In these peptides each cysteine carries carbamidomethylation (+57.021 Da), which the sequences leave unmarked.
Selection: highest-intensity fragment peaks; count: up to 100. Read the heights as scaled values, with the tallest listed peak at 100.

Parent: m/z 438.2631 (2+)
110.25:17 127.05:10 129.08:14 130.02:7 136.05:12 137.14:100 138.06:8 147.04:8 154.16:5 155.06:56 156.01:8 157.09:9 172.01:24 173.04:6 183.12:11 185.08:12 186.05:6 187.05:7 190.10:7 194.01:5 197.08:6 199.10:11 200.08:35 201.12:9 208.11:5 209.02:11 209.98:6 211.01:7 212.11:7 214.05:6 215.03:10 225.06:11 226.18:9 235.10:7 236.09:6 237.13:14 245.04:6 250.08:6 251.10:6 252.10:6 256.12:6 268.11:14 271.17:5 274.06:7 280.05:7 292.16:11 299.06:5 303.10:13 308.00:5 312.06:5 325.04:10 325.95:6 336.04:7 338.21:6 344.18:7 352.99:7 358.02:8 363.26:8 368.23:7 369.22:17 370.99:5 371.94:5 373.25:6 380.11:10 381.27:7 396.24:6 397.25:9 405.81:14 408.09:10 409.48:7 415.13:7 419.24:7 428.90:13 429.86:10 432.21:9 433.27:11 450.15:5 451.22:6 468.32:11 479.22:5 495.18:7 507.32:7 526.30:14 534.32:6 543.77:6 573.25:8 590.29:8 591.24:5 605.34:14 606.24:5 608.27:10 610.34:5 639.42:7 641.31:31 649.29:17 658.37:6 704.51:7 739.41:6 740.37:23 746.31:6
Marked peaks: y1 +K[Label:13C(6)15N(2)] = 155.06, y2 +L = 268.11, y3 +T = 369.22, y4 +V = 468.32, y5 +H = 605.34, y5++ = 303.10, b2 +GN = 172.01, b3 +V = 271.17, b4 +H = 408.09, b5 +V = 507.32, b6 +T = 608.27, y1-H2O = 137.14, y4-NH3 = 451.22, b6-H2O = 590.29, a4 = 380.11, y5 isotope = 606.24
Interpretation: GNVHVTLK[Label:13C(6)15N(2)]
Confidence: almost certain, 99%
Modifications: a heavy SILAC label on K8
Chemical formula: C32[13C]6H66N10[15N]2O11
Calculated mass: 874.5116 Da
Intensity explained: 30%
Bond coverage: 6 of 7
Species: Saccharomyces cerevisiae
Precursor neutral mass: 874.512 Da

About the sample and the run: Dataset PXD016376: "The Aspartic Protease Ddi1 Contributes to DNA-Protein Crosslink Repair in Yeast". organism=Saccharomyces cerevisiae. The sample: material: chromatin fraction. Enzyme: trypsin. Spectra from Orbitrap Fusion, fragmentation method HCD. Fragment tolerance: 0.5 m/z.